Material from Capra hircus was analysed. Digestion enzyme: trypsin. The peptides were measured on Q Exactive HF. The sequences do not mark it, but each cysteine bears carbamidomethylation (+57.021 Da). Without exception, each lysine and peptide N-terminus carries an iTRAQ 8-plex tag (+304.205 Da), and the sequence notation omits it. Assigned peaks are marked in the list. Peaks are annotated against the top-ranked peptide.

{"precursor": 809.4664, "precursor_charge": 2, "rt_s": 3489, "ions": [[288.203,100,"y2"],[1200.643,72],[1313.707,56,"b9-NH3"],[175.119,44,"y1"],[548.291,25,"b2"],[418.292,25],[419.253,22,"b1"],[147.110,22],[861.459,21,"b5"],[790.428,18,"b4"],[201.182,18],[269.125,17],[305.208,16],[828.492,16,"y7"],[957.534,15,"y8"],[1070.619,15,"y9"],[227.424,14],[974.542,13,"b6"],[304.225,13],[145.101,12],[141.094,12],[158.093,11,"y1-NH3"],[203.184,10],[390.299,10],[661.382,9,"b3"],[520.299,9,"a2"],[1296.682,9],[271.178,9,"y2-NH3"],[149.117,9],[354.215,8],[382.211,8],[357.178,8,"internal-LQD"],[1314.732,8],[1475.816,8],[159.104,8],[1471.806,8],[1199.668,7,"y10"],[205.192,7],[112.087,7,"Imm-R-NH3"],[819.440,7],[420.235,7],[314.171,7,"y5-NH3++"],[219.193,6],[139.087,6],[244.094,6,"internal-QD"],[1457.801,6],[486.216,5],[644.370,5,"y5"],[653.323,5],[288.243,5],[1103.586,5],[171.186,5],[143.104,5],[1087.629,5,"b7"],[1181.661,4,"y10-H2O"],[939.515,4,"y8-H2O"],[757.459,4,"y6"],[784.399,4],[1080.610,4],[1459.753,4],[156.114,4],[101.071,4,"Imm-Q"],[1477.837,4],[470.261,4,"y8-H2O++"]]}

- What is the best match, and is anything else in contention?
  1. NELEALLQDLR [high]